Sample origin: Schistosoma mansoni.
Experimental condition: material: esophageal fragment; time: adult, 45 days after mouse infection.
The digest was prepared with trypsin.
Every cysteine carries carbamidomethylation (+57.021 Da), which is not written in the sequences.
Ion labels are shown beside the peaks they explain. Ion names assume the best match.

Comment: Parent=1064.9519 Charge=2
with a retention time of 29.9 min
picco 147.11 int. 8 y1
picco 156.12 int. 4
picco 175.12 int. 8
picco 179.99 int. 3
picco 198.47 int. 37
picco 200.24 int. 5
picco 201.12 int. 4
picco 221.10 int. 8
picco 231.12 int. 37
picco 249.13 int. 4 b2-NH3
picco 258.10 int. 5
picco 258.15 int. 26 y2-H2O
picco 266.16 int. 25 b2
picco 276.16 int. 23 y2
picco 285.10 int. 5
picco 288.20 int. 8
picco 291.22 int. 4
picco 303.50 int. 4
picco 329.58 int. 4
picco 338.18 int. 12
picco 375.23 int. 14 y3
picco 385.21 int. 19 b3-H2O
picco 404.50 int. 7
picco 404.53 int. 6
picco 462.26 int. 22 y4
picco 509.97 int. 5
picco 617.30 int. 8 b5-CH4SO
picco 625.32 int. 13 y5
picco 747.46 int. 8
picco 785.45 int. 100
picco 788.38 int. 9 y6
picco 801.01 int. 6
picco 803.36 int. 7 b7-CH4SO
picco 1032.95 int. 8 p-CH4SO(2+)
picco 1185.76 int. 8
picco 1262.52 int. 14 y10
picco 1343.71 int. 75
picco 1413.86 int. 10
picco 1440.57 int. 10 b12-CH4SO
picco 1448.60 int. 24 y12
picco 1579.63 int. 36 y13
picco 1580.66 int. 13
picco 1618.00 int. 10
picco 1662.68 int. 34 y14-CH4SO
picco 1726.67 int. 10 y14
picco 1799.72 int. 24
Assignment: KHHM(+15.99)MGETDEEYYSVEK
Confidence: favoured, 75%
Not ruled out: KHHMM(+15.99)GETDEEYYSVEK (outside chance, 25%)